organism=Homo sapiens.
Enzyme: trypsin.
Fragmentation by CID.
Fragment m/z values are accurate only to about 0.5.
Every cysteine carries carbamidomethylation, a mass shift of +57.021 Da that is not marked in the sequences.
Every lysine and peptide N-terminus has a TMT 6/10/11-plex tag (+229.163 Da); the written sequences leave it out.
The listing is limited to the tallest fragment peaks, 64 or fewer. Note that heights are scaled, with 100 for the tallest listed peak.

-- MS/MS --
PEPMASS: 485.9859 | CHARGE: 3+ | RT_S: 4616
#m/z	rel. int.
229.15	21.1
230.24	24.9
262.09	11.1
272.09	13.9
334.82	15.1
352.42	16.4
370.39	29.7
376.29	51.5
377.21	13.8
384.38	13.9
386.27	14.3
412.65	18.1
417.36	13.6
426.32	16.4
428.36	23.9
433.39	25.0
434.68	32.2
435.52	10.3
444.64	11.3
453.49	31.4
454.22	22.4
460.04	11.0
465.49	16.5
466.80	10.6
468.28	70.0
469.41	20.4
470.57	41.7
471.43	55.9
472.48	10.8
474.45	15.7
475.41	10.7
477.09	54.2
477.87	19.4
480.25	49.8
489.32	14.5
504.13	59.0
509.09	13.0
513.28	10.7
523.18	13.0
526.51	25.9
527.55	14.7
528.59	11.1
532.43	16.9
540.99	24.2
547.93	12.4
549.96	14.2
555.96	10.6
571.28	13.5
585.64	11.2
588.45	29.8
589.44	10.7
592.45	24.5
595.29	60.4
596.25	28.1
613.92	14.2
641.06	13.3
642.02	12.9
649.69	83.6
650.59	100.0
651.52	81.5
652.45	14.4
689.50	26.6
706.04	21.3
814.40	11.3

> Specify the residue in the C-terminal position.
Lysine, i.e. K.

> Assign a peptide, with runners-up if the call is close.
{"RPGQVTVLK": "confident, 98%"}

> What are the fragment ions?
334.82 = b4^2+ | 376.29 = y1 | 377.21 = y1 13C | 384.38 = b5^2+ | 386.27 = b1 | 434.68 = b6^2+ | 471.43 = y2-H2O | 472.48 = y2-H2O 13C | 480.25 = p-H2O^3+ | 489.32 = y2 | 540.99 = b8^2+ | 588.45 = y3 | 589.44 = y3 13C | 689.50 = y4

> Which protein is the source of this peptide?
TRAF3-interacting JNK-activating modulator (TRAF3IP3, Q9Y228), residues 92 to 100.

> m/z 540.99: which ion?
At m/z 540.99 the ion is b8^2+, which denotes the first 8 residues (RPGQVTVL), charge 2+.

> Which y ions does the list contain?
y1, y2, y3 and y4.